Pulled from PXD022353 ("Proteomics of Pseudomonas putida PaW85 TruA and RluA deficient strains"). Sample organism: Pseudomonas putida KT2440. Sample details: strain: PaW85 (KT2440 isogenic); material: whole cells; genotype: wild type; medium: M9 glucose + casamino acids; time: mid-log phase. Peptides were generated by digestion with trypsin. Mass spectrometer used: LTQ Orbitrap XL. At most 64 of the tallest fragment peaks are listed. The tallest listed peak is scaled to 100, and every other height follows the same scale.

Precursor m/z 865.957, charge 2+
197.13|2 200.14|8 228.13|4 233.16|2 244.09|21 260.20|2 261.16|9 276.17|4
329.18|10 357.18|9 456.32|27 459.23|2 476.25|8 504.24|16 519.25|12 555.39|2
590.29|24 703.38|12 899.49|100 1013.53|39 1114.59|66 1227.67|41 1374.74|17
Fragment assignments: y2+ +TR (276.17), y5+ +GGE (519.25), y6+ +A (590.29), y7+ +I (703.38), y9+ +PV (899.49), y10+ +N (1013.53), y11+ +T (1114.59), y12+ +L (1227.67), y13+ +F (1374.74), b3+ +AGD (244.09), b4+ +L (357.18), b5+ +F (504.24), a4+ (329.18), a5+ (476.25), int(PV) (197.13), int(LF-CO) (233.16), int(LF) (261.16)
Peptide candidates:
- AGDLFLTNPVIAGGETR	uncertain, 50%
- AGDLFITNPVIAGGETR	uncertain, 50%
Neutral mass: 1729.899 Da